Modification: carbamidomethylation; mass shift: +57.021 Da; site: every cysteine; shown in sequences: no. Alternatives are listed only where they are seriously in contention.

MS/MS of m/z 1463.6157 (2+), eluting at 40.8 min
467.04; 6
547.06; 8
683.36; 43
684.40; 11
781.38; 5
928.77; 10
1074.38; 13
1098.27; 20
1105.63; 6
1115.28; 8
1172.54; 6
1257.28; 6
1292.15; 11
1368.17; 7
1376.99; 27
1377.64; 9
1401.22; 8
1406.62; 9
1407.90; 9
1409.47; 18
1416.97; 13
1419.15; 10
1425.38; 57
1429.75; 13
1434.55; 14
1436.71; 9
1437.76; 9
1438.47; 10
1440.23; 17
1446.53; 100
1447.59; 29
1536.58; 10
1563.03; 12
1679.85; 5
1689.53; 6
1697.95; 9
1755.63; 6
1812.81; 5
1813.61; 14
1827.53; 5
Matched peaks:
467.04,y3
683.36,y5
1812.81,y14
547.06,b4
1536.58,b13-NH3
684.40,y5 isotope
Top candidate: CRDDSFFGETSHNYHKFDSEYER
Reliability: 90%
PTMs: only the fixed ones | Theoretical neutral mass: 2925.2049 Da | Explained intensity: 14% | Bonds covered: 4 of 22 | Observed mass: 2925.217 Da | Residues the ladder does not order: C1-D4, S5-E9, T10-D18, S19-E20, Y21-R23

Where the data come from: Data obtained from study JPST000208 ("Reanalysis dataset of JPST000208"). Species of origin: Homo sapiens. Conditions of this sample: material: cultured cells; health: colorectal cancer; mixed cell lines: SW480 (non-metastatic) and SW620 (metastatic). The protease here was trypsin. Data were collected on LTQ Orbitrap Velos. The fragment scans are low resolution (about ±0.5 m/z).